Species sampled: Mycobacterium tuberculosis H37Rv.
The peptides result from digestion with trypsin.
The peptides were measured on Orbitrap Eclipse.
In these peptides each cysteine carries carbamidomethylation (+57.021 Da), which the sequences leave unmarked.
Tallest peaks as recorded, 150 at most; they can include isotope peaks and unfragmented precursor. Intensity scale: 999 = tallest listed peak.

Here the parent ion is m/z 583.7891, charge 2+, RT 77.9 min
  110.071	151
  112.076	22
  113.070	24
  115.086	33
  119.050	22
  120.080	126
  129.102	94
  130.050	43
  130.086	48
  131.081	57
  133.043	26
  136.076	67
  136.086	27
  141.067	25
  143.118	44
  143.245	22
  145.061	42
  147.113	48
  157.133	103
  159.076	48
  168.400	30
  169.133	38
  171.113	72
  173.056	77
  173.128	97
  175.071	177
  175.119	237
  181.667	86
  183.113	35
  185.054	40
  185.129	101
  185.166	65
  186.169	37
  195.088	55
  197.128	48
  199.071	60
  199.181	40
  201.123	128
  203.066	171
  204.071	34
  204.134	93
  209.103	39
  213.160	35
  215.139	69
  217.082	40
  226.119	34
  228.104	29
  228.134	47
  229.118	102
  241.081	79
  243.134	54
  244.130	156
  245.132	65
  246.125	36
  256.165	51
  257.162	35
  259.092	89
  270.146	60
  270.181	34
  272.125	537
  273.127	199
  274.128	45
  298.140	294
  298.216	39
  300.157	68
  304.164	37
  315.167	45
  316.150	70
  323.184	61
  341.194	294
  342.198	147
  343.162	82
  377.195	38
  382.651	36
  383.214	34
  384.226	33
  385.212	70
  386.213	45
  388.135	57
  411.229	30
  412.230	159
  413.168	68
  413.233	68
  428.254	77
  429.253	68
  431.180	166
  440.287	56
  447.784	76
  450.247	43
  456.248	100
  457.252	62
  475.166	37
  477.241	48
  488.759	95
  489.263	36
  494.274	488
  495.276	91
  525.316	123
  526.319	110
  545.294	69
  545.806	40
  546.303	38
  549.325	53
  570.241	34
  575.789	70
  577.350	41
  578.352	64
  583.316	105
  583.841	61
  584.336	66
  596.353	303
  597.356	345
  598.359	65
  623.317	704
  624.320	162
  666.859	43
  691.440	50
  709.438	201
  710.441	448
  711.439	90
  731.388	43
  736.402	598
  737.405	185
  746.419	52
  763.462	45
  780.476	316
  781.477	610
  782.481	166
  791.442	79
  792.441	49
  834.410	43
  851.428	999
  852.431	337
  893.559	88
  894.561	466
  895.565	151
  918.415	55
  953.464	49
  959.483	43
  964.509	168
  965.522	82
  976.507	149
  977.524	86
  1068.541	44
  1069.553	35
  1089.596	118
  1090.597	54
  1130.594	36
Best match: DSLDIEGYVR (near certain)
PTMs: none | Molecular formula: C50H79N13O19 | Monoisotopic mass: 1165.5615 Da | Error: +1.8 ppm | Share of listed intensity explained: 32% | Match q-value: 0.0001 | Protein: Uncharacterized protein Rv0501 (Rv0501, P9WKT3) | Position in protein: 173-182 | Protein's organism: Mycobacterium tuberculosis | Observed mass: 1165.564 Da
Peak assignments:
| m/z | ion |
|---|---|
| 175.119 | y1 |
| 494.274 | y4 |
| 623.317 | y5 |
| 736.402 | y6 |
| 851.428 | y7 |
| 964.509 | y8 |
| 203.066 | b2 |
| 316.150 | b3 |
| 431.180 | b4 |
| 257.162 | y2-17 |
| 477.241 | y4-17 |
| 834.410 | y7-17 |
| 185.054 | b2-18 |
| 298.140 | b3-18 |
| 413.168 | b4-18 |
| 175.071 | a2 |
| 300.157 | internal IEG |
| 136.076 | Y immonium |
| 204.071 | b2 isotope |
| 495.276 | y4 isotope |
| 624.320 | y5 isotope |
| 737.405 | y6 isotope |
| 852.431 | y7 isotope |
Apparently also in the isolation window: DGVLAIALAHGK (2+, m/z 582.84): y1 147.113, b2 173.056, y2 204.134, b3 272.125, y3 341.194, b4 385.212, y4 412.230, b5 456.248, y5 525.316, y6 596.353, y7 709.438, y8 780.476, y9 893.559